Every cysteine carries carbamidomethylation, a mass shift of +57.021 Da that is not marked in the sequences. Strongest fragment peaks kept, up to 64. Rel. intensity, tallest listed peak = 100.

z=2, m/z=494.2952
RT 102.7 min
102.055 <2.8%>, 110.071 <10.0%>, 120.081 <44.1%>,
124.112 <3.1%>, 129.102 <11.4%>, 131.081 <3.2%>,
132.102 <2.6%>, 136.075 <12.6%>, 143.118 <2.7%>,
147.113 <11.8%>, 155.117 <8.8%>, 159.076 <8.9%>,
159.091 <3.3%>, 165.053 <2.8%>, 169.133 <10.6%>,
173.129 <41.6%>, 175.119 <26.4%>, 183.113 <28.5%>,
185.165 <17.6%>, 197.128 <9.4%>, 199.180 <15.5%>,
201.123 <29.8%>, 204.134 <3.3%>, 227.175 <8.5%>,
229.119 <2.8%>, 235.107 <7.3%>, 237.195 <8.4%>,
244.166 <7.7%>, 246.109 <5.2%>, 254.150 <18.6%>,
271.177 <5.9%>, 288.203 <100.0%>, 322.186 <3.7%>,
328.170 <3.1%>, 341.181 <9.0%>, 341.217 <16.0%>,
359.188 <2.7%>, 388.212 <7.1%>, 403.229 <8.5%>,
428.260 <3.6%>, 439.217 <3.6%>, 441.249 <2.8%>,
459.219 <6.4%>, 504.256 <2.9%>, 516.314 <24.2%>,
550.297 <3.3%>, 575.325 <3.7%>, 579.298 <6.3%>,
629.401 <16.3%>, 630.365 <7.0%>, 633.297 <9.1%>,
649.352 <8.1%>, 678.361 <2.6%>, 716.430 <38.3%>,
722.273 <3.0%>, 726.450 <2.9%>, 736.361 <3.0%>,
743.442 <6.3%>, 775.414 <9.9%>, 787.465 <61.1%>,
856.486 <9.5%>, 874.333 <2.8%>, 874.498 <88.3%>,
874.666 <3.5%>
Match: ISASILDLR
Conf.: 0.99
Mods: none
Chemical formula: C43H78N12O14
Calculated mass: 986.5760 Da
Precursor mass error: -0.2 ppm
Protein: Calcium-activated chloride channel regulator 4 (CLCA4, Q14CN2)
Protein positions: 793-801
Species: Homo sapiens
Neutral mass: 986.576 Da
Order not fixed by the main ion series: none
Peak labels:
int(SA-28): 131.08
int(SA): 159.08
a(2): 173.13
y(1): 175.12
b(2)-18: 183.11
int(IL-28): 199.18
b(2): 201.12
int(IL): 227.18
int(LD): 229.12
a(3): 244.17
int(SAS): 246.11
b(3)-18: 254.15
y(2)-17: 271.18
y(2): 288.20
b(4)-18: 341.18
b(4): 359.19
y(3): 403.23
y(4): 516.31
y(5): 629.40
y(6): 716.43
y(7): 787.47
y(8)-18: 856.49
y(8): 874.50

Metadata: Source organism: Homo sapiens. Sample details: material: tumor tissue; clinical group: papillary craniopharyngioma. Enzymatic digestion was performed using trypsin. For these measurements the instrument was Q Exactive Plus and fragmentation was done by HCD.